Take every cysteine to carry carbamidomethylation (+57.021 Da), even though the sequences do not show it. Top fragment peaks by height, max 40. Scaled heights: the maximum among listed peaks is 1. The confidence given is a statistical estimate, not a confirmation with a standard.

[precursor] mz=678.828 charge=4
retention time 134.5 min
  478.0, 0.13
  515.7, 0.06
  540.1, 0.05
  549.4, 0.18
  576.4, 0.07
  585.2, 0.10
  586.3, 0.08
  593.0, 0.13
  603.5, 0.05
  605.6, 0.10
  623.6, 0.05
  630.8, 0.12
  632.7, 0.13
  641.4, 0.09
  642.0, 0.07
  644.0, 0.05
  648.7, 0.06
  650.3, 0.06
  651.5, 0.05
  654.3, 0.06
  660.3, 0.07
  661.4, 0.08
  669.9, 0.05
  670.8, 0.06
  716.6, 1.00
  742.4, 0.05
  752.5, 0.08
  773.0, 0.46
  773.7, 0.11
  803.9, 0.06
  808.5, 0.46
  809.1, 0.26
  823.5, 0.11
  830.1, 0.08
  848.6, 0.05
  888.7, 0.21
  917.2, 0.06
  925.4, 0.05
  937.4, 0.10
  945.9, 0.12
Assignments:
m/z 773.7: y6
m/z 716.6: y12^2+
m/z 773.0: y13^2+ +L
m/z 808.5: y14^2+ +A
m/z 888.7: y15^2+ +C
m/z 593.0: y15^3+
m/z 945.9: y16^2+ +N
m/z 605.6: b5
m/z 752.5: b6 +F
m/z 823.5: b7 +A
m/z 937.4: b8 +N
m/z 549.4: b9^2+ +C
m/z 585.2: b10^2+ +A
m/z 641.4: b11^2+ +L
m/z 632.7: b11-H2O^2+
Proposed peptide: DRDMSFANCALPYVIGEVVEDRR
Assignment confidence: 90%
Cleavages seen: 8 of 22
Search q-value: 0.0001
Source protein: Coenzyme A disulfide reductase (cdr, A6QFI1)
Residues: 35-57
Organism: Staphylococcus aureus
Stretches of unproven order: D1-S5, P12-E17, V18-R23

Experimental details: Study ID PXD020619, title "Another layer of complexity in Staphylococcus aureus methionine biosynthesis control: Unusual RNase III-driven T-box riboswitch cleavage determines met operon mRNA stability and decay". Origin (species): Staphylococcus aureus subsp. aureus str. Newman. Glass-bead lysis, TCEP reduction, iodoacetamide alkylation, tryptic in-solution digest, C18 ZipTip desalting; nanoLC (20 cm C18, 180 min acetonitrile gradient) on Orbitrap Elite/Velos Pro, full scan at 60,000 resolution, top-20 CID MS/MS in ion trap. Protein digestion was performed with trypsin. Ions fragmented via CID. Fragment masses are of low resolution, good to about 0.5 m/z.